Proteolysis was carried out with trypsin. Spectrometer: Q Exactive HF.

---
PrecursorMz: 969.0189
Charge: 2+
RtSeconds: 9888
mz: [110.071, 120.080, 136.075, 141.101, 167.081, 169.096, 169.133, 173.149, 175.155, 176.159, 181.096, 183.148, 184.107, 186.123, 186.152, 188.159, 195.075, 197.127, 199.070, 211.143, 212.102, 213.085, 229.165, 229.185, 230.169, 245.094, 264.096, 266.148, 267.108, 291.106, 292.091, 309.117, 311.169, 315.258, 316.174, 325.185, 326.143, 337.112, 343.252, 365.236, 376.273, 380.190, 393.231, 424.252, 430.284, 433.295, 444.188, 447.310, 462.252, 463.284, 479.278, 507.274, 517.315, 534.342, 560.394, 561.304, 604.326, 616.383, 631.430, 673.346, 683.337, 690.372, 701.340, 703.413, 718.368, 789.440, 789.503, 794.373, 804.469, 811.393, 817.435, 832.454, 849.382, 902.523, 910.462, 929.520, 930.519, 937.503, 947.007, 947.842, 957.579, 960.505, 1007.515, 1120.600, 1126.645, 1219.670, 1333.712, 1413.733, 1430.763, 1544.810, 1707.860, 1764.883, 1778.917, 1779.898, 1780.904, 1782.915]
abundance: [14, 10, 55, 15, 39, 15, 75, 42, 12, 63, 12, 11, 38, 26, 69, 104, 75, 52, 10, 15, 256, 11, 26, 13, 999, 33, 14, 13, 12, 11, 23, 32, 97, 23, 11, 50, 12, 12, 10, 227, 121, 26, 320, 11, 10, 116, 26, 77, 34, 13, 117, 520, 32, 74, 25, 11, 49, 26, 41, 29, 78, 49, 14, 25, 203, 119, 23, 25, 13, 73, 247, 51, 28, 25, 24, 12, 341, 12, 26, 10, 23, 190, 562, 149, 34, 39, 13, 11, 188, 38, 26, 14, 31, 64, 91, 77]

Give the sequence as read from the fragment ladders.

Precursor m/z = 969.0189, charge = 2+, neutral mass = 1936.023 Da.

With water plus a proton (19.018) as the starting point, the y ladder from the C-terminus reads:
y1 376.273: +357.255 = K(+229.16)
y2 433.295: +57.022 = G
y3 534.342: +101.047 = T
y4 683.337: +148.995 = C(+45.99)
y5 811.393: +128.056 = Q
y6 910.462: +99.069 = V
y7 1007.515: +97.053 = P
y8 1120.600: +113.085 = L/I
y9 1219.670: +99.070 = V
y10 1333.712: +114.042 = N
y11 1430.763: +97.051 = P
y12 1544.810: +114.047 = N
Last y ion to whole peptide (MH+): 392.22 = Y with the terminal +229.16

b ladder as read from the N-terminus, with a proton (1.007) as the base:
b1 393.231: +392.224 = Y with the terminal +229.16
b2 507.274: +114.043 = N
b3 604.326: +97.052 = P
b4 718.368: +114.042 = N
b5 817.435: +99.067 = V
b6 930.519: +113.084 = L/I
b8 1126.645: +196.126 = a mass that would fit P + V

For the matched peptide, [TMT6plex]-YNPNVLPVQC[Methylthio]TGK[TMT6plex], the calculated mass is 1936.032 Da. The mass differences alone cannot distinguish L from I.

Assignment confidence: 99%
What each peak is: 136.075 immonium Y | 169.133 internal PV-CO | 183.148 internal LP-CO | 184.107 internal NP-CO | 197.127 internal PV | 211.143 internal LP | 212.102 internal NP | 230.169 intact tag | 311.169 internal PNV | 325.185 internal PVQ | 326.143 internal NPN | 365.236 a1 | 376.273 y1 | 393.231 b1 | 424.252 internal PNVL | 433.295 y2 | 479.278 a2 | 507.274 b2 | 517.315 y3-NH3 | 534.342 y3 | 604.326 b3 | 683.337 y4 | 690.372 a4 | 701.340 b4-NH3 | 718.368 b4 | 789.440 a5 | 794.373 y5-NH3 | 811.393 y5 | 817.435 b5 | 902.523 a6 | 910.462 y6 | 930.519 b6 | 960.505 precursor-NH3++ | 1007.515 y7 | 1120.600 y8 | 1126.645 b8 | 1219.670 y9 | 1333.712 y10 | 1413.733 y11-NH3 | 1430.763 y11 | 1544.810 y12